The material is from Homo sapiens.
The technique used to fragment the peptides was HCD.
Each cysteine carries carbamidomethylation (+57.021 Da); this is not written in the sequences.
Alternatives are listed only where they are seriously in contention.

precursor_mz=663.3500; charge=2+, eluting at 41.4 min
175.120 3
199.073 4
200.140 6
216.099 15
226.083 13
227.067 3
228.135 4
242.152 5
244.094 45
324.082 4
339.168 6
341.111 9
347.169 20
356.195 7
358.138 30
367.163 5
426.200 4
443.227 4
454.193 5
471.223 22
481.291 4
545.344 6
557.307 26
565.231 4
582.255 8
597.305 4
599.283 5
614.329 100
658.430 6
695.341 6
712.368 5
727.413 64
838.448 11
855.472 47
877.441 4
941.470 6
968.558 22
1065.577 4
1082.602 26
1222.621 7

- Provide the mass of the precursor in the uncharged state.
  It is 1324.685 Da, since (m/z − 1.00728) × 2 gives that value.

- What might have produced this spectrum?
  NENLQLGPLGRD, probability 0.99

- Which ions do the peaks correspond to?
  200.140: int. NL-CO | 216.099: a2 | 226.083: b2-H2O | 227.067: b2-NH3 | 228.135: int. NL | 242.152: int. LQ | 244.094: b2 | 341.111: b3-NH3 | 347.169: y3 | 356.195: int. NLQ | 358.138: b3 | 443.227: y4-NH3 | 454.193: b4-NH3 | 471.223: b4 | 557.307: y5 | 582.255: b5-NH3 | 597.305: y6-NH3 | 599.283: b5 | 614.329: y6 | 695.341: b6-NH3 | 712.368: b6 | 727.413: y7 | 838.448: y8-NH3 | 855.472: y8 | 968.558: y9 | 1065.577: y10-NH3 | 1082.602: y10